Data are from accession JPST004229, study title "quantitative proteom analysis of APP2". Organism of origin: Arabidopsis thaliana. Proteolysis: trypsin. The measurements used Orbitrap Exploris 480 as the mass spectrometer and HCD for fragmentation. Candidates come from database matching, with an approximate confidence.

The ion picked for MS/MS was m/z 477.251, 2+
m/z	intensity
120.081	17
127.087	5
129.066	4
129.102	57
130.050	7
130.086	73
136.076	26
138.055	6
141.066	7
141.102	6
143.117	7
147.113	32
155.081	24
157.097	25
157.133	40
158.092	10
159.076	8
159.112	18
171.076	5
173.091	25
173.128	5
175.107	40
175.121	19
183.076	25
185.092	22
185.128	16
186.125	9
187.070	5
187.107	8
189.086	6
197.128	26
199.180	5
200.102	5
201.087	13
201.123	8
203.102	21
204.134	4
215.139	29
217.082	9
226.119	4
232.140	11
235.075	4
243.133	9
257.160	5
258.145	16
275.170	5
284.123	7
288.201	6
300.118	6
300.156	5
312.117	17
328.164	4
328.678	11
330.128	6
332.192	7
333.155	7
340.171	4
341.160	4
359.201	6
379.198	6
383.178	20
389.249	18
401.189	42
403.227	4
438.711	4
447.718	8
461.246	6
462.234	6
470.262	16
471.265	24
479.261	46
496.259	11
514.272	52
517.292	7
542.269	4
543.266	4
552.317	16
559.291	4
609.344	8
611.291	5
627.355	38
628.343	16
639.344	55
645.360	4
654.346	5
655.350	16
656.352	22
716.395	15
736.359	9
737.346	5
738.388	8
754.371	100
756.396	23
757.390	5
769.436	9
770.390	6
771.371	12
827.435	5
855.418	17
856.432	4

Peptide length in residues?
Residues: 9.

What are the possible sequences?
EAPVSEPPK 0.95

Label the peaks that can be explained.
129.10: y1-H2O+; 130.09: y1-NH3+; 147.11: y1+; 173.09: a2+; 183.08: b2-H2O+; 201.09: b2+; 328.68: y6++; 379.20: b4-H2O+; 470.26: y4+; 639.34: y6-NH3+; 656.35: y6+

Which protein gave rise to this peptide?
Polynucleotide adenylyltransferase family protein (AGS1, F4INK3), residues 631 to 639; number of other genes with the same peptide: 3.